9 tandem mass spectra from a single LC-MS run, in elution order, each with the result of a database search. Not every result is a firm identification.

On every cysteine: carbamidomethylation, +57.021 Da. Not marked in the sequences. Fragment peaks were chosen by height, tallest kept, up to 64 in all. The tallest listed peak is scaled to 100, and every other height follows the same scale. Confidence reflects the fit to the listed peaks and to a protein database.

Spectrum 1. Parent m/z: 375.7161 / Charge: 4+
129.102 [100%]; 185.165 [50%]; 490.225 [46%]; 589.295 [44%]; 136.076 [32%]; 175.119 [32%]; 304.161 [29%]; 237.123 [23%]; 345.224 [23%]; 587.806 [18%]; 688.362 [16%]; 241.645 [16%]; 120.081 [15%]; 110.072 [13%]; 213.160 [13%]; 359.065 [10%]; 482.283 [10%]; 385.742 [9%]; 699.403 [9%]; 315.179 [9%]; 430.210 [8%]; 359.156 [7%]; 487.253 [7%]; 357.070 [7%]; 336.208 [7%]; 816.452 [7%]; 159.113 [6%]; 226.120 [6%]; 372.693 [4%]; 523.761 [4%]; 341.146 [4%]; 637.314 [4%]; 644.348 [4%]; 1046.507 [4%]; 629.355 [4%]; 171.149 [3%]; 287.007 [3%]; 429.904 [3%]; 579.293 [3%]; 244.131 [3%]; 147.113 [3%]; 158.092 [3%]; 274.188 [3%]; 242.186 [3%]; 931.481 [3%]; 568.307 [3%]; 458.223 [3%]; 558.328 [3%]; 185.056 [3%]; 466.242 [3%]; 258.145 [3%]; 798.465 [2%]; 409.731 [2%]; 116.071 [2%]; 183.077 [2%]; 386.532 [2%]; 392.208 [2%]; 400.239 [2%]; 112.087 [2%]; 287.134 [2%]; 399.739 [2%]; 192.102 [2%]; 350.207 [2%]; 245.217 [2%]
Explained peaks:
112.087,immonium R-NH3
158.092,y1-NH3+
175.119,y1+
185.165,a2+
213.160,b2+
242.186,LK internal
244.131,KD internal
287.134,y2-NH3+
304.161,y2+
359.156,KDD internal
392.208,y10+++
429.904,y11+++
458.223,DDKV internal
466.242,y8++
487.253,KDDK internal
490.225,y4+
523.761,y9++
579.293,y10-NH3++
587.806,y10++
589.295,y5+
644.348,y11++
688.362,y6+
816.452,y7+
931.481,y8+
1046.507,y9+
Sequences that fit:
1. LVLKDDKVVGEER, almost certain, 99%
Bonds covered: 10 of 12; Source protein: Glucose / sorbosone dehydrogenase (CCNA_01575, A0A0H3C7S1)

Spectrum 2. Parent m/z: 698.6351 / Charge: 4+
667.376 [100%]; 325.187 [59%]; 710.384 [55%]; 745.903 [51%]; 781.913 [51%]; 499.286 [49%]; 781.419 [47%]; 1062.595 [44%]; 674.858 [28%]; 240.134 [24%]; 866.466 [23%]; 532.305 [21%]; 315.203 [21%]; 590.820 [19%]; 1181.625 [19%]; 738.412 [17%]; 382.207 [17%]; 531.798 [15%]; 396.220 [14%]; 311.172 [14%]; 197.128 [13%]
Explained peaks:
197.128,PV internal
240.134,PAA internal
311.172,PAAA internal
315.203,y3+
325.187,b4-NH3+
382.207,PAAAA internal
396.220,APVQ internal
499.286,y5+
531.798,y11++
590.820,b13++
667.376,y7+
674.858,b15++
710.384,b16++
738.412,y8+
745.903,b17++
781.419,b18++
866.466,y9+
1062.595,y11+
Sequences that fit:
1. AKAAEAEKPAAAAPAAAAPAPVQAPAPSPAK, highly likely, 90%
Bonds covered: 11 of 30; Source protein: Uncharacterized protein (CCNA_00729, A0A0H3C7N4)

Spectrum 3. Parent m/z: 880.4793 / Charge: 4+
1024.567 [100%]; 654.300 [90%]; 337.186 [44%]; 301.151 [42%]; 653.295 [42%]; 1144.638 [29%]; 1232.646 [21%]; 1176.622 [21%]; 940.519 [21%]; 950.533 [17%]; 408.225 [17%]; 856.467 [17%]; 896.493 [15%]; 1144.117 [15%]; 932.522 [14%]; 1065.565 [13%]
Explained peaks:
301.151,b3+
337.186,PAPA internal
408.225,PAPAA internal
856.467,y18++
896.493,b9+
932.522,y10-H2O+
940.519,y20++
950.533,y10+
1024.567,y22++
1144.117,y25++
1176.622,y12+
1232.646,b13+
Sequences that fit:
1. TQAPAAKVEPAPAPAAPAPAPAPAKAPEPAAAAPEPVK, about even, 60%

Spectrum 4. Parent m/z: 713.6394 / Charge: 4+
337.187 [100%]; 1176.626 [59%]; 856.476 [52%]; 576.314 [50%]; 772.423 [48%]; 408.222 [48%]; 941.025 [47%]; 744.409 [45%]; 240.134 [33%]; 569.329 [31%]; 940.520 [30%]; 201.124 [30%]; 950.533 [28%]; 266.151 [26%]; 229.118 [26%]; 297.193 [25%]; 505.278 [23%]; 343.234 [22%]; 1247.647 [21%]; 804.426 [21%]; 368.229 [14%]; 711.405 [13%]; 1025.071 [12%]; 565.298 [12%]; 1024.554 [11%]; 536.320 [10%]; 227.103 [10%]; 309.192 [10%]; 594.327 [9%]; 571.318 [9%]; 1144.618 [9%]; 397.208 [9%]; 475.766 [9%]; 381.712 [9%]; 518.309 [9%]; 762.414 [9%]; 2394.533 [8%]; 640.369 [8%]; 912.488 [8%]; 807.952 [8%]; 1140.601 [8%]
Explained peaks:
201.124,a2+
227.103,EP internal
229.118,b2+
240.134,APA internal
266.151,PAP internal
297.193,PAK internal
337.187,PAPA internal
343.234,y3+
368.229,APAK internal
397.208,b4+
408.222,PAPAA internal
475.766,y10++
505.278,PAPAPA internal
536.320,PAPAKA internal
565.298,b6+
569.329,y5+
571.318,y18+++
594.327,PAKAPE internal
640.369,y6+
711.405,y7+
772.423,y16++
804.426,b9+
807.952,y17++
856.476,y18++
940.520,y20++
941.025,y20++ 13C
950.533,y10+
1024.554,y22++
1140.601,b13+
1176.626,y12+
1247.647,y13+
Sequences that fit:
1. VEPAPAPAAPAPAPAPAKAPEPAAAAPEPVK, almost certain, 99%
Bonds covered: 15 of 30; Source protein: Esterase lipase family protein FzeB (fzeB, A0A0H3CDE1)

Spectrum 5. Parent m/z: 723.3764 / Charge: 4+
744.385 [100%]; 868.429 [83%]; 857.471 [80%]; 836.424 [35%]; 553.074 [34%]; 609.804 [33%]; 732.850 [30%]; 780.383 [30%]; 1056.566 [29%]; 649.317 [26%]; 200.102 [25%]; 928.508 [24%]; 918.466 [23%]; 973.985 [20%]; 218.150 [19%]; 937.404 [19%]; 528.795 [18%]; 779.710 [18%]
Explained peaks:
200.102,AQ internal
218.150,y2+
732.850,y14++
744.385,b7+
780.383,y15-H2O++
836.424,y17-CH4SO++
857.471,b8+
868.429,y17++
928.508,b9+
1056.566,b10+
Sequences that fit:
1. KVTTNAEIAQVGTISANGDKEVGEM(ox)IAK, highly likely, 90%
Bonds covered: 7 of 27; Source protein: Chaperonin GroEL (groEL, B8H163)

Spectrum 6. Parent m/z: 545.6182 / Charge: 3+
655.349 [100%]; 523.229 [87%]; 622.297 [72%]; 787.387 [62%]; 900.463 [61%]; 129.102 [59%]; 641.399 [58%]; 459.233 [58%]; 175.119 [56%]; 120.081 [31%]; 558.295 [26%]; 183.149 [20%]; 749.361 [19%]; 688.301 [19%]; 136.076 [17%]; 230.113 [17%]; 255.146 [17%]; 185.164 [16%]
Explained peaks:
175.119,y1+
459.233,y5-CH4SO+
523.229,y5+
558.295,y6-CH4SO+
622.297,y6+
787.387,b7+
900.463,b8+
Sequences that fit:
1. KSDIDEVILVGGM(ox)SR, highly likely, 90%
Bonds covered: 5 of 14; Source protein: Chaperone protein DnaK (dnaK, P20442)

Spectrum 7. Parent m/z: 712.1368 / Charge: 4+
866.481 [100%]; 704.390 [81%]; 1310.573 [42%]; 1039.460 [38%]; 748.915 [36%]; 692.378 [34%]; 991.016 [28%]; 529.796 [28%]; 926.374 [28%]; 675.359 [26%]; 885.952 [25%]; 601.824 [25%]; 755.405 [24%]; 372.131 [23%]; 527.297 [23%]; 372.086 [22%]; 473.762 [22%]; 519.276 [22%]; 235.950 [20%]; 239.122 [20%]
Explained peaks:
473.762,b9-NH3++
519.276,y5+
527.297,b5+
529.796,y11++
601.824,y13++
675.359,y14++
692.378,b13++
704.390,y7+
748.915,b14++
866.481,b8+
885.952,b17-NH3++
Sequences that fit:
1. AGLREPNKPIGSYLFSGPTGVGKTEAAK, highly likely, 90%
Bonds covered: 8 of 27; Source protein: ATP-dependent clp protease ATP-binding subunit ClpA (clpA, A0A0H3C9D6)

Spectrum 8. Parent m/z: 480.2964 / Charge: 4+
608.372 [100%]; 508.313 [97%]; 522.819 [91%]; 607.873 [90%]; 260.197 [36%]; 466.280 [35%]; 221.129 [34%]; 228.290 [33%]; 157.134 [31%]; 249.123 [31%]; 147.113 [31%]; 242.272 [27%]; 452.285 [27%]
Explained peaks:
147.113,y1+
157.134,a2+
221.129,TF-CO internal
249.123,TF internal
260.197,y2+
466.280,b9++
508.313,y4+
522.819,b10++
607.873,b12++
608.372,b12++ 13C
Sequences that fit:
1. ALGVHTRPVLLGPVTFLK, highly likely, 90%
Bonds covered: 6 of 17; Source protein: 5-methyltetrahydropteroyltriglutamate--homocysteine methyltransferase (metE, Q9AAW1)

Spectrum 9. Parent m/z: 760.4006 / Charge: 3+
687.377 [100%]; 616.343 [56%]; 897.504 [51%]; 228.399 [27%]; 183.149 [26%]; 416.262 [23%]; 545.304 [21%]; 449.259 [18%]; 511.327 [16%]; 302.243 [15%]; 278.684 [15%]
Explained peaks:
416.262,y4+
449.259,y9++
511.327,b6+
545.304,y5+
616.343,y6+
687.377,y7+
897.504,y9+
Sequences that fit:
1. AVGVAILDGAGDLDDPIAAEAVAR, highly likely, 90%
Bonds covered: 6 of 23; Source protein: Cytidylate kinase (cmk, B8H6A7)

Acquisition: The origin of the sample is Caulobacter vibrioides. The study maps protein interaction partners of the cell-division regulator DipM and its autolysin targets in Caulobacter crescentus by crosslinking co-immunoprecipitation and mass spectrometry. These runs belong to the SdpA-FLAG bait experiment, in which the FLAG-tagged lytic transglycosylase SdpA is compared with an untagged SdpA control strain. Formaldehyde-crosslinked cells grown in M2G with xylose were lysed (French press, Triton X-100), anti-FLAG magnetic bead pull-down, on-bead trypsin digestion, C18 cleanup, LC-MS/MS on Q Exactive Plus. Recorded for this sample: strain: NA1000 derivative; material: cells; extract: anti-FLAG co-immunoprecipitation after formaldehyde crosslinking. For digestion, trypsin was used. Mass spectrometer: Q Exactive Plus. Fragmentation method: HCD.